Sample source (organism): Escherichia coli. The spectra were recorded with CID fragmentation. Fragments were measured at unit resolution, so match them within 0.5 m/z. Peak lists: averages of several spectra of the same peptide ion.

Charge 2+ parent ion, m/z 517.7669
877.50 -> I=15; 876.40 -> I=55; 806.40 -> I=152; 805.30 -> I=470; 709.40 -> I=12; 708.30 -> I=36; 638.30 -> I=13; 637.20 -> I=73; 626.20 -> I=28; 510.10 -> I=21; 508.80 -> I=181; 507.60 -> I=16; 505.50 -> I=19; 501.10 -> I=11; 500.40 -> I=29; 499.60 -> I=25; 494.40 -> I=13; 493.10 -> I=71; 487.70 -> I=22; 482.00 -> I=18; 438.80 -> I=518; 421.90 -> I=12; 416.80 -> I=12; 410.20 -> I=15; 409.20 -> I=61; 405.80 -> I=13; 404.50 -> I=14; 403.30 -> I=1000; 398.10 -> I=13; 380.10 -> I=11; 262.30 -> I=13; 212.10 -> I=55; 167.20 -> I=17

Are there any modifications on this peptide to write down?
No modifications to list.

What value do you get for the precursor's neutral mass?
1033.519 Da, where the mass equals 2 times (m/z − 1.00728).

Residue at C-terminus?
R (arginine).

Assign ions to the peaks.
409.20 = y3+ +FSR, 637.20 = y5+ +LD, 708.30 = y6+ +A, 805.30 = y7+ +P, 403.30 = y7++, 876.40 = y8+ +A, 438.80 = y8++, 398.10 = b5+, 626.20 = b7+ +LD, 212.10 = b3-H2O+, 493.10 = b6-H2O+, 508.80 = precursor-H2O++, 410.20 = y3+ iso1, 638.30 = y5+ iso1, 709.40 = y6+ iso1, 806.40 = y7+ iso1, 877.50 = y8+ iso1

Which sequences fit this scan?
1. ASAPALDFSR | 99%

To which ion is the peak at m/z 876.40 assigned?
The identity of the m/z 876.40 peak is y8+: the last 8 residues (APALDFSR), charge 1+.

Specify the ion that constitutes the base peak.
The m/z 403.30 peak is y7++, meaning the last 7 residues (PALDFSR), charge 2+.

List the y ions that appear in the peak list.
y3, y5, y6, y7 and y8.

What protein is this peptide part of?
D-tagatose-1,6-bisphosphate aldolase subunit GatY (gatY, P0C8J6), residues 184 to 193.